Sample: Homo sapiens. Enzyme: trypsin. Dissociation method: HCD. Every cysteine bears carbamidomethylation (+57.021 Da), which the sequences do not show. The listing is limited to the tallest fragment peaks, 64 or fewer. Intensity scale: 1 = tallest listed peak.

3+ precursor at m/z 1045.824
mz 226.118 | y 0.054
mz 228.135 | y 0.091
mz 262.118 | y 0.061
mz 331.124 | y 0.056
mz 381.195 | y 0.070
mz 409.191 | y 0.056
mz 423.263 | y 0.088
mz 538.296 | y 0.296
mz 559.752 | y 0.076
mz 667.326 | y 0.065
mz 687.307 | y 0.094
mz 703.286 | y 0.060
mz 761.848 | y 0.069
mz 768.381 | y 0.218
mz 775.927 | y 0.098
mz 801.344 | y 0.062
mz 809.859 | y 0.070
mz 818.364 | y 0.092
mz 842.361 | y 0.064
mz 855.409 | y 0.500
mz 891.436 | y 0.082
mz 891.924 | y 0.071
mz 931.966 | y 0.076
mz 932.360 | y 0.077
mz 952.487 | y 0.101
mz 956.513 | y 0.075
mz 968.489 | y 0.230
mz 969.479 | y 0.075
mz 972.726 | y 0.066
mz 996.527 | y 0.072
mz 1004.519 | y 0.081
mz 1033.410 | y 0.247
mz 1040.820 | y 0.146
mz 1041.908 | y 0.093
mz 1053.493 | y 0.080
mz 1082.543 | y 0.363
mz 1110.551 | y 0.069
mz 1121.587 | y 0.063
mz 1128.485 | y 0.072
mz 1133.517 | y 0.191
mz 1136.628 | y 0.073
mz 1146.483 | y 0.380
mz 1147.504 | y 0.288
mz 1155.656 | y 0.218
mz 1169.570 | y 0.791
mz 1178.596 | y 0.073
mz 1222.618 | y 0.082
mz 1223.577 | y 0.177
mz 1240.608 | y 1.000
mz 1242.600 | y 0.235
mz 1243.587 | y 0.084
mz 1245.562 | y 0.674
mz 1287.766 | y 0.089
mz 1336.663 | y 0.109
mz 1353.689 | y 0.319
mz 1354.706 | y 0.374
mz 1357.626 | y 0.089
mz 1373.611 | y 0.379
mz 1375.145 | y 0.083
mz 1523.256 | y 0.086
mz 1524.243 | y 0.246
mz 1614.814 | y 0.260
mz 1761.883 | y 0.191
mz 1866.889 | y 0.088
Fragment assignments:
| m/z | ion |
|---|---|
| 1240.608 | y11 |
| 1169.570 | y10 |
| 1245.562 | b10 |
| 855.409 | y7 |
| 1146.483 | b9 |
| 1373.611 | b11 |
| 1082.543 | y9 |
| 1353.689 | y12 |
| 538.296 | y4 |
| 1614.814 | y15 |
| 1033.410 | b8 |
| 968.489 | y8 |
| 768.381 | y6 |
| 1761.883 | y16 |
| 1223.577 | y11-NH3 |
| 1336.663 | y12-NH3 |
| 687.307 | b11++ |
| 228.135 | int(VQ) |
| 423.263 | y3 |
| 1222.618 | y11-H2O |
| 932.360 | b7 |
| 1128.485 | b9-H2O |
| 667.326 | y5 |
| 262.118 | int(FGG) |
| 409.191 | int(FGGF) |
Rank 1: LYDQCHDTLVQFGGFLASNLSTEDYIK as its M+1 isotope (leaning); else LYDQCHDTLVQ[Deamidated]FGGFLASNLSTEDYIK (doubtful)
Protein: THO complex subunit 2 (THOC2, Q8NI27)
Position in protein: 769-795
Measured neutral mass: 3134.450 Da (M+1 peak)